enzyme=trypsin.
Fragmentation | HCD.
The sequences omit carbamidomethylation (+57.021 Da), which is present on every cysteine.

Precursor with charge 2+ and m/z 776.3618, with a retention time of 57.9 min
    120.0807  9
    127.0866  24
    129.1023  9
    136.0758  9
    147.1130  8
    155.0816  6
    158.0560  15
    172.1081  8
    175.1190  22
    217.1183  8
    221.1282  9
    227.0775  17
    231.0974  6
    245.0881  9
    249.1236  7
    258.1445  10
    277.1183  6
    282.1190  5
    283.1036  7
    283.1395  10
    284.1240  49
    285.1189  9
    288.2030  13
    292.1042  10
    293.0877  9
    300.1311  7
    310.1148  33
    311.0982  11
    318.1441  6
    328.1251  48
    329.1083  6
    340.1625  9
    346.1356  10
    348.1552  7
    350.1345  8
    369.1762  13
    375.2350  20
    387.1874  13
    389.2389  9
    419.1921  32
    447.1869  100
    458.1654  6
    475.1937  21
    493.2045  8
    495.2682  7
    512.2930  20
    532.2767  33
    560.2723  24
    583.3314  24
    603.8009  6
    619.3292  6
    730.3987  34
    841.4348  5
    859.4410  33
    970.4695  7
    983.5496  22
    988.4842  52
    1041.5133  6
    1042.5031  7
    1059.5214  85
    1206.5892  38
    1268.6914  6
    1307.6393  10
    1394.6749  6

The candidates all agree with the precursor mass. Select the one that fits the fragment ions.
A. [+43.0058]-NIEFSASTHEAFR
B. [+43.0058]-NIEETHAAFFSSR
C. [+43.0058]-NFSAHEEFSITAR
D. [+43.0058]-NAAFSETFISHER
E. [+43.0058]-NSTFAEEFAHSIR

Select E ([+43.0058]-NSTFAEEFAHSIR). Matched b and y ions by option: 3 for A, 3 for B, 3 for C, 4 for D and 17 for E.

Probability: 99%
Peak identities:
Imm-F	120.08
b1	158.06
y1	175.12
TF-CO internal	221.13
b2-H2O	227.08
b2	245.09
TF internal	249.12
EF internal	277.12
y2	288.20
a3	318.14
b3-H2O	328.13
b3-NH3	329.11
b3	346.14
FAE internal	348.16
y3	375.24
b4-H2O	475.19
b4	493.20
y4-NH3	495.27
y4	512.29
y5	583.33
y10²⁺	603.80
y6	730.40
y7-H2O	841.43
y7	859.44
y8-H2O	970.47
y8	988.48
y9-H2O	1041.51
y9-NH3	1042.50
y9	1059.52
y10	1206.59
y11	1307.64
y12	1394.67